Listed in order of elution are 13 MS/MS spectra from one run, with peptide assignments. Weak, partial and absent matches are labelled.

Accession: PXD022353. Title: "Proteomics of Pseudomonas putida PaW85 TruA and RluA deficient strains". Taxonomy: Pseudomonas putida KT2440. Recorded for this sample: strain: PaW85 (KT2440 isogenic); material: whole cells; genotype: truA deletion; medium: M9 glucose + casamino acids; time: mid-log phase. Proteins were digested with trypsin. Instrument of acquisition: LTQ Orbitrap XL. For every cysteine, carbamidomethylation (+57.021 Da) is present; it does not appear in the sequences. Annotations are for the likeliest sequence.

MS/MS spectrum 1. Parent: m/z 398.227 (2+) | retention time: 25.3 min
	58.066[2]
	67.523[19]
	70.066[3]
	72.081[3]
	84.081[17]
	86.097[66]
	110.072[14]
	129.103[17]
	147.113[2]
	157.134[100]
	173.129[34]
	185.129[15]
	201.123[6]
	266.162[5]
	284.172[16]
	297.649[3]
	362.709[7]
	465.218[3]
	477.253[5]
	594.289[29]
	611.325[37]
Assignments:
- 147.11: y1 +K
- 284.17: y2 +H
- 611.33: y5 +QAQ
- 185.13: b2 +LA
- 129.10: y1-H2O
- 266.16: y2-H2O
- 594.29: y5-NH3
- 297.65: y5-NH3(2+)
- 157.13: a2
- 465.22: int. QAQH
- 84.08: Imm-K-NH3
- 86.10: Imm-L/I
- 110.07: Imm-H
Rank 1: LAQAQHK
Posterior probability: 35%

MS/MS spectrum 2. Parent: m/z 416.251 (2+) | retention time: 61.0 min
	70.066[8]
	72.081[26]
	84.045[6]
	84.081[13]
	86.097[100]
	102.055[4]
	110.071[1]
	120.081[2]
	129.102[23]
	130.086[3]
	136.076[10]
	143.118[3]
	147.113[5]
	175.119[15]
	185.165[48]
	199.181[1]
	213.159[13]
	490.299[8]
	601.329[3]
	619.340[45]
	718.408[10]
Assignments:
- 175.12: y1 +R
- 490.30: y4 +TLT
- 619.34: y5 +E
- 718.41: y6 +V
- 213.16: b2 +IV
- 601.33: y5-H2O
- 185.17: a2
- 72.08: Imm-V
- 84.05: Imm-E-H2O
- 86.10: Imm-L/I
- 102.06: Imm-E
Rank 1: IVETLTR
Posterior probability: 85%
Modified residues: none
Intensity explained: 80%
From protein: Urocanate hydratase (hutU, Q88CZ6)

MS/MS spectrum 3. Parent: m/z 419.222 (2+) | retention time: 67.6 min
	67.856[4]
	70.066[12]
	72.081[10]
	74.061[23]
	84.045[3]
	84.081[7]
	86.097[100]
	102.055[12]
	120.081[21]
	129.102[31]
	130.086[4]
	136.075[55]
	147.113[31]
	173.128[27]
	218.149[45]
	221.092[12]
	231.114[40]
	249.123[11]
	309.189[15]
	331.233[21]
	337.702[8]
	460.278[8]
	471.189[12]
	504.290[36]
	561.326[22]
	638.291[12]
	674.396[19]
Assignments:
- 147.11: y1 +K
- 218.15: y2 +A
- 331.23: y3 +I
- 460.28: y4 +E
- 561.33: y5 +T
- 129.10: y1-H2O
- 130.09: y1-NH3
- 102.06: a1
- 249.12: a2
- 74.06: Imm-T
- 84.05: Imm-E-H2O
- 84.08: Imm-K-NH3
- 86.10: Imm-L/I
- 120.08: Imm-F
Rank 1: EFTEIAK
Posterior probability: 95%
Modified residues: none
Intensity explained: 56%
From protein: Probable periplasmic serine endoprotease DegP-like (Pput_4291, A5W8F5)

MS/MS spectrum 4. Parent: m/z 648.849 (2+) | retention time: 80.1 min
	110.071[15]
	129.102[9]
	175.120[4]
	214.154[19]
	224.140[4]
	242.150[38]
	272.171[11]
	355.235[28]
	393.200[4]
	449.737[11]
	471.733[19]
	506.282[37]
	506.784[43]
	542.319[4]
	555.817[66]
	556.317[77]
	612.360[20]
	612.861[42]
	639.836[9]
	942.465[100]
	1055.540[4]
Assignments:
- 175.12: y1 +R
- 272.17: y2 +P
- 942.47: y9
- 471.73: y9(2+)
- 1055.54: y10 +L
- 242.15: b2 +QL
- 355.24: b3 +L
- 224.14: b2-H2O
- 214.15: a2
- 639.84: prec-H2O(2+)
Rank 1: QLLPASSQAEPR
Posterior probability: 80%

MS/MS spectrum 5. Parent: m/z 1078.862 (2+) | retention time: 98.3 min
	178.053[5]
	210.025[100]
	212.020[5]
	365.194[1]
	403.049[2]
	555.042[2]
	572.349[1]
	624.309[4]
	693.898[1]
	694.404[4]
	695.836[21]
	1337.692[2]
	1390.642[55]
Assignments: no ion series assigned
Rank 1: unidentified

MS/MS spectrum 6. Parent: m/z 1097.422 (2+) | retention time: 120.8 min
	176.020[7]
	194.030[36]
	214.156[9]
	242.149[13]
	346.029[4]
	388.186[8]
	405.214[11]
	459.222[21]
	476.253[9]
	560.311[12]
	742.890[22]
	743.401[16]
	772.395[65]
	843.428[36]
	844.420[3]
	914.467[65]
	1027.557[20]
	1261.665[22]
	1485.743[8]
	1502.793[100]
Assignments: no ion series assigned
Rank 1: no confident match

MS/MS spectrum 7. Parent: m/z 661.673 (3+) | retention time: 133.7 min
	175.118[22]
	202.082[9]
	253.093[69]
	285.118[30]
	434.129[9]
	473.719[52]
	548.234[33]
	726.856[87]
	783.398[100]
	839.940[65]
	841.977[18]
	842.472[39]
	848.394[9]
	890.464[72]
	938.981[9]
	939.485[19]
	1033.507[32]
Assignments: no ion series assigned
Rank 1: none found

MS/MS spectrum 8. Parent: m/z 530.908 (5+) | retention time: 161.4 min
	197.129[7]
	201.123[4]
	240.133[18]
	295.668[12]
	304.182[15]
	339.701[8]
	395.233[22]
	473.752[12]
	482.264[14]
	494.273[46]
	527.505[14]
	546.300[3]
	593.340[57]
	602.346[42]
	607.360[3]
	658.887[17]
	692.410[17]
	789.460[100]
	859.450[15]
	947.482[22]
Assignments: no ion series assigned
Rank 1: none found

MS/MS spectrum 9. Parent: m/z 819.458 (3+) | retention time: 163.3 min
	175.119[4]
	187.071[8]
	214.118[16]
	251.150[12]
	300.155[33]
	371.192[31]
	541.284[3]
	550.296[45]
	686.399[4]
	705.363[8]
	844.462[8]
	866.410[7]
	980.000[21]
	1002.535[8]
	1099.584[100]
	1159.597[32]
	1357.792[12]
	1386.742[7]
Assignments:
- 175.12: y1 +R
- 686.40: y6
- 844.46: y8 +SA
- 1002.54: y10 +GT
- 1099.58: y11 +P
- 550.30: y11(2+)
- 1357.79: b12
- 541.28: y11-H2O(2+)
Rank 1: VKGILQQVVTQYPGTSAAQLAQR
Posterior probability: 60%

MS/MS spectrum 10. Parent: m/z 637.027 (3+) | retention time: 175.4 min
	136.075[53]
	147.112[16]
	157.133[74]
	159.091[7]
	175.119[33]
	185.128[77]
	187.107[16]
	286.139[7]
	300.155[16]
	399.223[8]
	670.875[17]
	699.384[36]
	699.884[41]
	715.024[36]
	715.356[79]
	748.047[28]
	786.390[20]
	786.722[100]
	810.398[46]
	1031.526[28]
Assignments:
- 147.11: y1 +K
- 1031.53: y10
- 670.88: y13(2+) +PVI
- 699.38: y14(2+) +G
- 185.13: b2 +LA
- 399.22: b4 +VD
- 157.13: a2
- 286.14: int. AVD
- 300.16: int. IDA
- 699.88: y14(2+)+i
Rank 1: LAVDIGPVIDAEAKAGIEK
Posterior probability: 90%
Modified residues: none
Intensity explained: 43%
From protein: Bifunctional protein PutA (putA, Q88D80)

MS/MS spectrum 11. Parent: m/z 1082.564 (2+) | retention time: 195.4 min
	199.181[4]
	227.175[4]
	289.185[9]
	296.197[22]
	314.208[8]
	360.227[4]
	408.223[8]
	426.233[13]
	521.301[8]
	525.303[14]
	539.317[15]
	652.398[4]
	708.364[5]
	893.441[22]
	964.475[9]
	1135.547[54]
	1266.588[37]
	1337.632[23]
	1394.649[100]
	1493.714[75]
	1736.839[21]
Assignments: no ion series assigned
Rank 1: not identified

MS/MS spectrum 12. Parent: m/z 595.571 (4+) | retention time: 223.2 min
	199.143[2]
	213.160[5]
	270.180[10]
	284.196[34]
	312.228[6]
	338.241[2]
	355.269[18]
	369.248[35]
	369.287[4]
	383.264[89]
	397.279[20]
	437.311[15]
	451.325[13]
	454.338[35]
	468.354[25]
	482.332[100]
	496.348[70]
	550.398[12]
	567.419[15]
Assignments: no ion series assigned
Rank 1: not identified

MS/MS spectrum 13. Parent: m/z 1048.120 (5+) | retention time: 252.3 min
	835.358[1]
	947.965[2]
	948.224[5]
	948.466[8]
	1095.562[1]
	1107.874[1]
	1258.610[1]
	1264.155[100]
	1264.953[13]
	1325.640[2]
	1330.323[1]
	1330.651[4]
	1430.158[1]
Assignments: no ion series assigned
Rank 1: unassigned